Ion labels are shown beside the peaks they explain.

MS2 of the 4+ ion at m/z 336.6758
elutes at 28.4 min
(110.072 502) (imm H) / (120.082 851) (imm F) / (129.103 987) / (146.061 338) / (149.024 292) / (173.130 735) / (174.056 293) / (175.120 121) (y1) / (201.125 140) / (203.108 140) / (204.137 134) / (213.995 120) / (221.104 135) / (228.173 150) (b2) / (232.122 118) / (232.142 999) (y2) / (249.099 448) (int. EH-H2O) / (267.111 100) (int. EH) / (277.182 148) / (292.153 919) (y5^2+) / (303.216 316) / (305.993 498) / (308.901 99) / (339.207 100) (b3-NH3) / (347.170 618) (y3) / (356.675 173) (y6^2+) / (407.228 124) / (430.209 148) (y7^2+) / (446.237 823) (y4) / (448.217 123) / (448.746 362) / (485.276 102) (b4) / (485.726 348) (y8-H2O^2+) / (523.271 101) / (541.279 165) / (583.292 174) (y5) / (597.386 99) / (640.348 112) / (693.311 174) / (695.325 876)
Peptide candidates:
1) KVQEFEHVN(deam)GR [0.99]
Mods: deamidation on N9; Calculated monoisotopic mass: 1342.6630 Da; Share of listed intensity explained: 50%; Backbone bonds with an ion: 8 of 10; Protein: Chromodomain-helicase-DNA-binding protein 4 (CHD4, Q14839); Residues: 1505-1515; Protein's organism: Homo sapiens; Measured neutral mass: 1342.674 Da

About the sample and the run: The sample was sourced from Homo sapiens. Digestion enzyme: trypsin. Fragmentation by HCD.